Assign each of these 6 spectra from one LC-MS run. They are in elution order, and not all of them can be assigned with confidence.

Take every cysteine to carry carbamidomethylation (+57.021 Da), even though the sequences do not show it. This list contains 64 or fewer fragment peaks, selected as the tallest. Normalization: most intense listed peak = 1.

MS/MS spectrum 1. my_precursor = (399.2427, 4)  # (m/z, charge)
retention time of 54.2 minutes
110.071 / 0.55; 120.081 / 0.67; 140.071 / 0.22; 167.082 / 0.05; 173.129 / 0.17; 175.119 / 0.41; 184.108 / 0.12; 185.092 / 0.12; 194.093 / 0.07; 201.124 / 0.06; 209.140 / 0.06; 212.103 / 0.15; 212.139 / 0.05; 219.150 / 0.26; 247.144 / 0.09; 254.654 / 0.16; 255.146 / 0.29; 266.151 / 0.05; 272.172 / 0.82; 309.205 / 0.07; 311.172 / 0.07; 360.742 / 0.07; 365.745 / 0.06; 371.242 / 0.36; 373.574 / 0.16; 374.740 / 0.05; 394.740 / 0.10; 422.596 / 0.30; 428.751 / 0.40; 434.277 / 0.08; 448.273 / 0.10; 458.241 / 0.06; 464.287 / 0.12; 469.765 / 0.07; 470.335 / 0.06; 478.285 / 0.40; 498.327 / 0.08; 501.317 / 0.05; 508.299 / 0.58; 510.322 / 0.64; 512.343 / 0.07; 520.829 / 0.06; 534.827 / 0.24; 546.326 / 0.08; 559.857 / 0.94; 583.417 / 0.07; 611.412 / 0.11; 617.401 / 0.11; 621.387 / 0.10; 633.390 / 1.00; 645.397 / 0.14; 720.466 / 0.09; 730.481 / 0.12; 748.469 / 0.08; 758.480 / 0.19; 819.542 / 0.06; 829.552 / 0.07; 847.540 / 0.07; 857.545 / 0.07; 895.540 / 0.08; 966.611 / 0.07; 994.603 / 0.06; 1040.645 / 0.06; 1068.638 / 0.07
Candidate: QTVFVEK(me3)VIHVPR (prob. 85%)
Mass error: +0.9 ppm
Order not fixed by the main ion series: Q1-V3, E6-V8
Marked peaks:
110.071 / 0.55 imm(H); 120.081 / 0.67 imm(F); 140.071 / 0.22 n/a; 167.082 / 0.05 n/a; 173.129 / 0.17 int. TV-CO; 175.119 / 0.41 y1; 184.108 / 0.12 n/a; 185.092 / 0.12 n/a; 194.093 / 0.07 n/a; 201.124 / 0.06 int. TV; 209.140 / 0.06 n/a; 212.103 / 0.15 b2-H2O; 212.139 / 0.05 n/a; 219.150 / 0.26 int. VF-CO; 247.144 / 0.09 int. VF; 254.654 / 0.16 y4++; 255.146 / 0.29 y2-NH3; 266.151 / 0.05 n/a; 272.172 / 0.82 y2; 309.205 / 0.07 n/a; 311.172 / 0.07 b3-H2O; 360.742 / 0.07 n/a; 365.745 / 0.06 n/a; 371.242 / 0.36 y3; 373.574 / 0.16 y9+++; 374.740 / 0.05 n/a; 394.740 / 0.10 parent-H2O++++; 422.596 / 0.30 y10+++; 428.751 / 0.40 b7-H2O++; 434.277 / 0.08 n/a; 448.273 / 0.10 n/a; 458.241 / 0.06 b4-H2O; 464.287 / 0.12 n/a; 469.765 / 0.07 n/a; 470.335 / 0.06 n/a; 478.285 / 0.40 b8-H2O++; 498.327 / 0.08 int. VEK(me3)V; 501.317 / 0.05 y8-H2O++; 508.299 / 0.58 y4; 510.322 / 0.64 y8++; 512.343 / 0.07 int. EK(me3)VI; 520.829 / 0.06 n/a; 534.827 / 0.24 b9-H2O++; 546.326 / 0.08 int. FVEK(me3); 559.857 / 0.94 y9++; 583.417 / 0.07 n/a; 611.412 / 0.11 n/a; 617.401 / 0.11 n/a; 621.387 / 0.10 y5; 633.390 / 1.00 y10++; 645.397 / 0.14 n/a; 720.466 / 0.09 n/a; 730.481 / 0.12 n/a; 748.469 / 0.08 n/a; 758.480 / 0.19 n/a; 819.542 / 0.06 n/a; 829.552 / 0.07 n/a; 847.540 / 0.07 n/a; 857.545 / 0.07 n/a; 895.540 / 0.08 n/a; 966.611 / 0.07 n/a; 994.603 / 0.06 n/a; 1040.645 / 0.06 n/a; 1068.638 / 0.07 b9-H2O

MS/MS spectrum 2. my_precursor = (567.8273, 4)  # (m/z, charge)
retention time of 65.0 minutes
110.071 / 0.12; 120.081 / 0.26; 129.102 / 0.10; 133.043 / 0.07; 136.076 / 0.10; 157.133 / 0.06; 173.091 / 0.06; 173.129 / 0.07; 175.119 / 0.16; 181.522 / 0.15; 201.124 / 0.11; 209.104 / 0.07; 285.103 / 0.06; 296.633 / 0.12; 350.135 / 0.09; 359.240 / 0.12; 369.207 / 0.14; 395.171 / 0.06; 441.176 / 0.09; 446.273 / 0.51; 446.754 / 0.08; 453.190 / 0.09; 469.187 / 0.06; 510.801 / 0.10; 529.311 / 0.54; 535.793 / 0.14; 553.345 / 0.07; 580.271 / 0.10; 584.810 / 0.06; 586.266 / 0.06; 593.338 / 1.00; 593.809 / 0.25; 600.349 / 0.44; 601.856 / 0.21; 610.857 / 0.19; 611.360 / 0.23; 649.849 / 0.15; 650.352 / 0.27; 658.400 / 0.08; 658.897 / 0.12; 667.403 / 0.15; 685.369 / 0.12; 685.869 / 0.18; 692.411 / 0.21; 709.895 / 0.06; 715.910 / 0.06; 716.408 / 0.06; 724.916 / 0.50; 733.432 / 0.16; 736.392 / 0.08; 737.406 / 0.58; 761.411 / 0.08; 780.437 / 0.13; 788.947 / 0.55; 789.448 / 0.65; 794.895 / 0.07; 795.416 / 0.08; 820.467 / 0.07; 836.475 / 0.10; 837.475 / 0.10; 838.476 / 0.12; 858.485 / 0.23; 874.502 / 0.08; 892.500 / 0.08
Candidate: VK(me3)NIKHSGNLSLDQVFSIAR (prob. 20%) / VKNIK(me3)HSGNLSLDQVFSIAR (prob. 20%)
Marked peaks, taking the likeliest candidate:
110.071 / 0.12 imm(H); 120.081 / 0.26 imm(F); 129.102 / 0.10 n/a; 133.043 / 0.07 n/a; 136.076 / 0.10 n/a; 157.133 / 0.06 n/a; 173.091 / 0.06 n/a; 173.129 / 0.07 int. LS-CO; 175.119 / 0.16 y1; 181.522 / 0.15 n/a; 201.124 / 0.11 int. LS; 209.104 / 0.07 n/a; 285.103 / 0.06 n/a; 296.633 / 0.12 n/a; 350.135 / 0.09 n/a; 359.240 / 0.12 y3; 369.207 / 0.14 n/a; 395.171 / 0.06 n/a; 441.176 / 0.09 n/a; 446.273 / 0.51 y4; 446.754 / 0.08 n/a; 453.190 / 0.09 n/a; 469.187 / 0.06 n/a; 510.801 / 0.10 b9++; 529.311 / 0.54 n/a; 535.793 / 0.14 n/a; 553.345 / 0.07 n/a; 580.271 / 0.10 n/a; 584.810 / 0.06 n/a; 586.266 / 0.06 n/a; 593.338 / 1.00 y5; 593.809 / 0.25 n/a; 600.349 / 0.44 n/a; 601.856 / 0.21 b11-H2O++; 610.857 / 0.19 b11++; 611.360 / 0.23 b11++ 13C; 649.849 / 0.15 n/a; 650.352 / 0.27 n/a; 658.400 / 0.08 b12-H2O++; 658.897 / 0.12 b12-NH3++; 667.403 / 0.15 b12++; 685.369 / 0.12 n/a; 685.869 / 0.18 n/a; 692.411 / 0.21 y6; 709.895 / 0.06 n/a; 715.910 / 0.06 b13-H2O++; 716.408 / 0.06 b13-NH3++; 724.916 / 0.50 b13++; 733.432 / 0.16 n/a; 736.392 / 0.08 n/a; 737.406 / 0.58 n/a; 761.411 / 0.08 n/a; 780.437 / 0.13 b14-NH3++; 788.947 / 0.55 b14++; 789.448 / 0.65 b14++ 13C; 794.895 / 0.07 n/a; 795.416 / 0.08 n/a; 820.467 / 0.07 y7; 836.475 / 0.10 n/a; 837.475 / 0.10 n/a; 838.476 / 0.12 b15++; 858.485 / 0.23 n/a; 874.502 / 0.08 n/a; 892.500 / 0.08 n/a

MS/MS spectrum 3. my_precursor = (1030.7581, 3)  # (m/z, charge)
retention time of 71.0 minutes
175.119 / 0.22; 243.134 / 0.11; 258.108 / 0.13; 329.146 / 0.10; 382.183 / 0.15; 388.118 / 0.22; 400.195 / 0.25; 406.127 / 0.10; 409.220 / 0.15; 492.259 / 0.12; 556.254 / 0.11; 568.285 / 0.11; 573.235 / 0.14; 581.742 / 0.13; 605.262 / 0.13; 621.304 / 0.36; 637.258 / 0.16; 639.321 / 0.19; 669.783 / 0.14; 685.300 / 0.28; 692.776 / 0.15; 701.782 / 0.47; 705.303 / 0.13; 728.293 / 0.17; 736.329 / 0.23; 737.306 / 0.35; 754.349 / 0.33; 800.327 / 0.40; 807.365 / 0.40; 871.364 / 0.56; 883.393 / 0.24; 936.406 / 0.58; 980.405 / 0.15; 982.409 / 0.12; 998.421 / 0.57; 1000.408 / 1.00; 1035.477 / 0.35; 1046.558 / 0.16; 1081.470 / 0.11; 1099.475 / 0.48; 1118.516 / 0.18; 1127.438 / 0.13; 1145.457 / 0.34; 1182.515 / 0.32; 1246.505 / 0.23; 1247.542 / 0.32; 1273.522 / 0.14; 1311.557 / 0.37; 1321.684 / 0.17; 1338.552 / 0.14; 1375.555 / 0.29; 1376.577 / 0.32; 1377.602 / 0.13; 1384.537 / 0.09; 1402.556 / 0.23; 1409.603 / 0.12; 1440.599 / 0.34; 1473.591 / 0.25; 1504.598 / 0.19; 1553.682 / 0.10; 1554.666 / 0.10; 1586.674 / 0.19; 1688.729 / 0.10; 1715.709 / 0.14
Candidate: EGGRPAADEDM(ox)QEALEEMVEADEM(diox)YAR (prob. 50%) / EGGRPAADEDM(ox)QEALEEM(diox)VEADEMYAR (prob. 35%)
Marked peaks, taking the likeliest candidate:
175.119 / 0.22 y1; 243.134 / 0.11 int. LE; 258.108 / 0.13 int. QE; 329.146 / 0.10 int. QEA; 382.183 / 0.15 b4-H2O; 388.118 / 0.22 n/a; 400.195 / 0.25 b4; 406.127 / 0.10 n/a; 409.220 / 0.15 y3; 492.259 / 0.12 n/a; 556.254 / 0.11 n/a; 568.285 / 0.11 b6; 573.235 / 0.14 b11++; 581.742 / 0.13 n/a; 605.262 / 0.13 n/a; 621.304 / 0.36 n/a; 637.258 / 0.16 b12++; 639.321 / 0.19 b7; 669.783 / 0.14 n/a; 685.300 / 0.28 n/a; 692.776 / 0.15 b13-H2O++; 701.782 / 0.47 b13++; 705.303 / 0.13 n/a; 728.293 / 0.17 b14-H2O++; 736.329 / 0.23 n/a; 737.306 / 0.35 b14++; 754.349 / 0.33 b8; 800.327 / 0.40 n/a; 807.365 / 0.40 n/a; 871.364 / 0.56 n/a; 883.393 / 0.24 b9; 936.406 / 0.58 n/a; 980.405 / 0.15 b10-H2O; 982.409 / 0.12 n/a; 998.421 / 0.57 b10; 1000.408 / 1.00 n/a; 1035.477 / 0.35 n/a; 1046.558 / 0.16 n/a; 1081.470 / 0.11 n/a; 1099.475 / 0.48 n/a; 1118.516 / 0.18 n/a; 1127.438 / 0.13 b11-H2O; 1145.457 / 0.34 b11; 1182.515 / 0.32 n/a; 1246.505 / 0.23 y10; 1247.542 / 0.32 n/a; 1273.522 / 0.14 b12; 1311.557 / 0.37 n/a; 1321.684 / 0.17 n/a; 1338.552 / 0.14 b13-CH4SO; 1375.555 / 0.29 y11; 1376.577 / 0.32 n/a; 1377.602 / 0.13 n/a; 1384.537 / 0.09 b13-H2O; 1402.556 / 0.23 b13; 1409.603 / 0.12 b14-CH4SO; 1440.599 / 0.34 n/a; 1473.591 / 0.25 b14; 1504.598 / 0.19 y12; 1553.682 / 0.10 n/a; 1554.666 / 0.10 n/a; 1586.674 / 0.19 b15; 1688.729 / 0.10 y14; 1715.709 / 0.14 b16

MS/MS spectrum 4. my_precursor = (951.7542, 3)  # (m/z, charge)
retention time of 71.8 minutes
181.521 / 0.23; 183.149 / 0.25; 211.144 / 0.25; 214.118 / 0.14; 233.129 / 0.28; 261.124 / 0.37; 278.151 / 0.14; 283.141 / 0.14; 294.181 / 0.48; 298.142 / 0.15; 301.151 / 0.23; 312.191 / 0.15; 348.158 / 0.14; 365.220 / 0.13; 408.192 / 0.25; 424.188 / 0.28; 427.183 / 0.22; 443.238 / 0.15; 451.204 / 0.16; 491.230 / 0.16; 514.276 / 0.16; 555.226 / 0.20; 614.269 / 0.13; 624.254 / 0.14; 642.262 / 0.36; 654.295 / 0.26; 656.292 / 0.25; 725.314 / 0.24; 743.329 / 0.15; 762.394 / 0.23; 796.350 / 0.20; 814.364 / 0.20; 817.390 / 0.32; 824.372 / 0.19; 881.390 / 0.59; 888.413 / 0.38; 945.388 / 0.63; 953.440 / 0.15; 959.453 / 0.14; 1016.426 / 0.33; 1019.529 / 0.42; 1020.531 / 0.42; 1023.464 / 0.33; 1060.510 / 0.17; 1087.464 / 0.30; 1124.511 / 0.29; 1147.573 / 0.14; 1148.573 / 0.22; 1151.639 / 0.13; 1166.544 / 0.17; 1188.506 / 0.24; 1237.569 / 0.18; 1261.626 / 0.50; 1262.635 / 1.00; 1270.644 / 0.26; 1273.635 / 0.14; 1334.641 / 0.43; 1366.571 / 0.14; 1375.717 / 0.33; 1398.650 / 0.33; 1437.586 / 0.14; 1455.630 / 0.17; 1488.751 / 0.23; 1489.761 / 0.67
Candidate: MSPYYPAEETGASAPLTAAGSM(ox)VMGGM(diox)K (prob. 35%)
Marked peaks:
181.521 / 0.23 n/a; 183.149 / 0.25 n/a; 211.144 / 0.25 n/a; 214.118 / 0.14 n/a; 233.129 / 0.28 n/a; 261.124 / 0.37 n/a; 278.151 / 0.14 n/a; 283.141 / 0.14 n/a; 294.181 / 0.48 int. PLT-H2O; 298.142 / 0.15 int. PAE; 301.151 / 0.23 int. TAAG; 312.191 / 0.15 int. PLT; 348.158 / 0.14 int. SPY; 365.220 / 0.13 n/a; 408.192 / 0.25 n/a; 424.188 / 0.28 y4; 427.183 / 0.22 int. PAEE; 443.238 / 0.15 n/a; 451.204 / 0.16 n/a; 491.230 / 0.16 n/a; 514.276 / 0.16 n/a; 555.226 / 0.20 y5; 614.269 / 0.13 a5; 624.254 / 0.14 b5-H2O; 642.262 / 0.36 b5; 654.295 / 0.26 y6; 656.292 / 0.25 n/a; 725.314 / 0.24 n/a; 743.329 / 0.15 n/a; 762.394 / 0.23 n/a; 796.350 / 0.20 n/a; 814.364 / 0.20 n/a; 817.390 / 0.32 n/a; 824.372 / 0.19 y8-CH4SO; 881.390 / 0.59 y9-CH4SO; 888.413 / 0.38 n/a; 945.388 / 0.63 y9; 953.440 / 0.15 n/a; 959.453 / 0.14 n/a; 1016.426 / 0.33 y10; 1019.529 / 0.42 n/a; 1020.531 / 0.42 n/a; 1023.464 / 0.33 y11-CH4SO; 1060.510 / 0.17 n/a; 1087.464 / 0.30 y11; 1124.511 / 0.29 y12-CH4SO; 1147.573 / 0.14 n/a; 1148.573 / 0.22 n/a; 1151.639 / 0.13 n/a; 1166.544 / 0.17 n/a; 1188.506 / 0.24 y12; 1237.569 / 0.18 n/a; 1261.626 / 0.50 n/a; 1262.635 / 1.00 n/a; 1270.644 / 0.26 n/a; 1273.635 / 0.14 n/a; 1334.641 / 0.43 n/a; 1366.571 / 0.14 b13-H2O; 1375.717 / 0.33 n/a; 1398.650 / 0.33 y14; 1437.586 / 0.14 n/a; 1455.630 / 0.17 n/a; 1488.751 / 0.23 n/a; 1489.761 / 0.67 n/a

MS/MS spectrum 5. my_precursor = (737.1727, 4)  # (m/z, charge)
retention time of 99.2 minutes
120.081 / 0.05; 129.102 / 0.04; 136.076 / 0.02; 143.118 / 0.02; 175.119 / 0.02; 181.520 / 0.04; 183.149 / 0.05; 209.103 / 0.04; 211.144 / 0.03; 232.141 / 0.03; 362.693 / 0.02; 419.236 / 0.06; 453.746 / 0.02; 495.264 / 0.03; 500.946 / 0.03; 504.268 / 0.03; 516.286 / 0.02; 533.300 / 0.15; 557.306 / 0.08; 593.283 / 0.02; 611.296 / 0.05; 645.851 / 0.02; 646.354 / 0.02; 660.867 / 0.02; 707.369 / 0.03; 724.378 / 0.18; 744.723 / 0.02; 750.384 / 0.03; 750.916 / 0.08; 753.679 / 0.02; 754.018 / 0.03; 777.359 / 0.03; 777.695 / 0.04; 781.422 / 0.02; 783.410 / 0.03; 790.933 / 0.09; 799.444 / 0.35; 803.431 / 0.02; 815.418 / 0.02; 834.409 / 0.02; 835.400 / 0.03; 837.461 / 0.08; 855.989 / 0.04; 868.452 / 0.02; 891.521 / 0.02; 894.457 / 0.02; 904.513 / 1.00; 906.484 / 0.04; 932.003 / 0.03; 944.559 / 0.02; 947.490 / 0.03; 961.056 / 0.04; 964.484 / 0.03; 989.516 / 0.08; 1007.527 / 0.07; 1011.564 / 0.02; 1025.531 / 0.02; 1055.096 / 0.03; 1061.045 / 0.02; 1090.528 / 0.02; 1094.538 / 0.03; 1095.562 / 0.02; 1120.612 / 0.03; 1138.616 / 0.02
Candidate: AHPASFILSTLPIPPLAVRPSVQYGSAR (prob. 90%)
Mass error: +11.2 ppm
Order not fixed by the main ion series: A1-H2, P3-F6, S9-T10, P15-L16, A17-R19, P20-A27
Marked peaks:
120.081 / 0.05 imm(F); 129.102 / 0.04 n/a; 136.076 / 0.02 imm(Y); 143.118 / 0.02 n/a; 175.119 / 0.02 y1; 181.520 / 0.04 n/a; 183.149 / 0.05 int. LP-CO; 209.103 / 0.04 b2; 211.144 / 0.03 int. LP; 232.141 / 0.03 n/a; 362.693 / 0.02 b7++; 419.236 / 0.06 b8++; 453.746 / 0.02 b9-H2O++; 495.264 / 0.03 n/a; 500.946 / 0.03 y14+++; 504.268 / 0.03 b10-H2O++; 516.286 / 0.02 n/a; 533.300 / 0.15 y15+++; 557.306 / 0.08 n/a; 593.283 / 0.02 b6-H2O; 611.296 / 0.05 b6; 645.851 / 0.02 y12++; 646.354 / 0.02 y12++ 13C; 660.867 / 0.02 n/a; 707.369 / 0.03 n/a; 724.378 / 0.18 b7; 744.723 / 0.02 n/a; 750.384 / 0.03 n/a; 750.916 / 0.08 y14++; 753.679 / 0.02 n/a; 754.018 / 0.03 n/a; 777.359 / 0.03 n/a; 777.695 / 0.04 n/a; 781.422 / 0.02 n/a; 783.410 / 0.03 n/a; 790.933 / 0.09 y15-NH3++; 799.444 / 0.35 y15++; 803.431 / 0.02 n/a; 815.418 / 0.02 n/a; 834.409 / 0.02 n/a; 835.400 / 0.03 n/a; 837.461 / 0.08 b8; 855.989 / 0.04 y16++; 868.452 / 0.02 n/a; 891.521 / 0.02 n/a; 894.457 / 0.02 n/a; 904.513 / 1.00 y17++; 906.484 / 0.04 b9-H2O; 932.003 / 0.03 n/a; 944.559 / 0.02 n/a; 947.490 / 0.03 n/a; 961.056 / 0.04 y18++; 964.484 / 0.03 y9; 989.516 / 0.08 n/a; 1007.527 / 0.07 b10-H2O; 1011.564 / 0.02 n/a; 1025.531 / 0.02 n/a; 1055.096 / 0.03 y20++; 1061.045 / 0.02 n/a; 1090.528 / 0.02 n/a; 1094.538 / 0.03 n/a; 1095.562 / 0.02 n/a; 1120.612 / 0.03 b11-H2O; 1138.616 / 0.02 b11

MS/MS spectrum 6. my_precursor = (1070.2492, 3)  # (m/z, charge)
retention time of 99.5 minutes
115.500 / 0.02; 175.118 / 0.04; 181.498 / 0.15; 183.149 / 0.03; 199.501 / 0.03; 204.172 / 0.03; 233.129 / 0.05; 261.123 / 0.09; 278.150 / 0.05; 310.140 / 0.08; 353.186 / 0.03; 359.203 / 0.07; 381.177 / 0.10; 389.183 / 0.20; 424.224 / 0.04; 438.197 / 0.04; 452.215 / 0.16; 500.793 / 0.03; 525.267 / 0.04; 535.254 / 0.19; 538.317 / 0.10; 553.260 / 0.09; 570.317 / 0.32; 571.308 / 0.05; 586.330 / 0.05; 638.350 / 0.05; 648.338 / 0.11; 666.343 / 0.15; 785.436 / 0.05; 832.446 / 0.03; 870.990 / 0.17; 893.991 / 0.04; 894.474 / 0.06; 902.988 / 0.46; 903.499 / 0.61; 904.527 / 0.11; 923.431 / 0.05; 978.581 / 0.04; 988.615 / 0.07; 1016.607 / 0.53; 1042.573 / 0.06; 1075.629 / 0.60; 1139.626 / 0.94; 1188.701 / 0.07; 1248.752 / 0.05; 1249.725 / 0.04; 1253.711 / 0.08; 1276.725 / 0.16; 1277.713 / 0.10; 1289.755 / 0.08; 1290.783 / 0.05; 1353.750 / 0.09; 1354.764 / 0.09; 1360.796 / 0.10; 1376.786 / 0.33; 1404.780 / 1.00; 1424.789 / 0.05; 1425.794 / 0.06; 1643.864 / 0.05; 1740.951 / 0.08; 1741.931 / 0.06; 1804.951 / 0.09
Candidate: YVEK(me3)VIEIPYQPPDAATLPPLM(ox)VGGLPSR (prob. 35%)
Marked peaks:
115.500 / 0.02 n/a; 175.118 / 0.04 y1; 181.498 / 0.15 n/a; 183.149 / 0.03 n/a; 199.501 / 0.03 n/a; 204.172 / 0.03 n/a; 233.129 / 0.05 int. PY-CO; 261.123 / 0.09 int. PY; 278.150 / 0.05 n/a; 310.140 / 0.08 int. PPD; 353.186 / 0.03 n/a; 359.203 / 0.07 y3; 381.177 / 0.10 int. PPDA; 389.183 / 0.20 int. PYQ; 424.224 / 0.04 n/a; 438.197 / 0.04 int. QPPD; 452.215 / 0.16 int. PPDAA; 500.793 / 0.03 n/a; 525.267 / 0.04 n/a; 535.254 / 0.19 n/a; 538.317 / 0.10 y11-CH4SO++; 553.260 / 0.09 int. PPDAAT; 570.317 / 0.32 y11++; 571.308 / 0.05 n/a; 586.330 / 0.05 y6; 638.350 / 0.05 n/a; 648.338 / 0.11 n/a; 666.343 / 0.15 n/a; 785.436 / 0.05 n/a; 832.446 / 0.03 y8; 870.990 / 0.17 y18-CH4SO++; 893.991 / 0.04 y18-H2O++; 894.474 / 0.06 y18-NH3++; 902.988 / 0.46 y18++; 903.499 / 0.61 n/a; 904.527 / 0.11 n/a; 923.431 / 0.05 n/a; 978.581 / 0.04 y10-CH4SO; 988.615 / 0.07 a8; 1016.607 / 0.53 b8; 1042.573 / 0.06 y10; 1075.629 / 0.60 y11-CH4SO; 1139.626 / 0.94 y11; 1188.701 / 0.07 n/a; 1248.752 / 0.05 n/a; 1249.725 / 0.04 n/a; 1253.711 / 0.08 n/a; 1276.725 / 0.16 b10; 1277.713 / 0.10 n/a; 1289.755 / 0.08 y13-CH4SO; 1290.783 / 0.05 n/a; 1353.750 / 0.09 y13; 1354.764 / 0.09 y13 13C; 1360.796 / 0.10 y14-CH4SO; 1376.786 / 0.33 a11; 1404.780 / 1.00 b11; 1424.789 / 0.05 y14; 1425.794 / 0.06 b26++; 1643.864 / 0.05 n/a; 1740.951 / 0.08 n/a; 1741.931 / 0.06 n/a; 1804.951 / 0.09 y18

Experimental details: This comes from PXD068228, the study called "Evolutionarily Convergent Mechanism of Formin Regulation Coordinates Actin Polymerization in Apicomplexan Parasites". Sampled organism(s): Toxoplasma gondii ME49. Sample conditions: strain: ME49; extract: in-gel tryptic digest. The protein sample was treated with trypsin for digestion. Source instrument: Orbitrap Eclipse.